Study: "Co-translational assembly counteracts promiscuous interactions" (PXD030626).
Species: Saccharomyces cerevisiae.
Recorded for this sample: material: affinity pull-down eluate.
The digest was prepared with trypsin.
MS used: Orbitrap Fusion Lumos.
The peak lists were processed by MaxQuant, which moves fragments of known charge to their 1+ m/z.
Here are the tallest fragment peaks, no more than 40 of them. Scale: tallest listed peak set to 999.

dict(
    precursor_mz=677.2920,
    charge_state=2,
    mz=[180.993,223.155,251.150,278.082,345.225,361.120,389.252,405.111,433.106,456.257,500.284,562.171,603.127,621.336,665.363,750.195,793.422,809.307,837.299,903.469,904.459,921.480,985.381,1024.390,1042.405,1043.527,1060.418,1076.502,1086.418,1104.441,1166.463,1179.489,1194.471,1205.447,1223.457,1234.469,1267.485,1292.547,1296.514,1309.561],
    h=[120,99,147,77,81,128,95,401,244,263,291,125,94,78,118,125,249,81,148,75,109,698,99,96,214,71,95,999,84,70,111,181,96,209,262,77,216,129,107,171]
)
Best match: IHEQQFELTR with an iron(III) ion in place of three protons (+52.911 Da) (unlocalised) (fairly high)
Observed mass: 1352.569 Da
What each peak is:
y7 921.480
a3 405.111
y4-H2O 500.284
y9-NH3 1223.457
y6 793.422
b3 433.106
b2 251.150
y5 665.363
y7-NH3 904.459
a2 223.155
b8-H2O 1060.418
y3 389.252
y8-NH3 1086.418
y7-H2O 903.469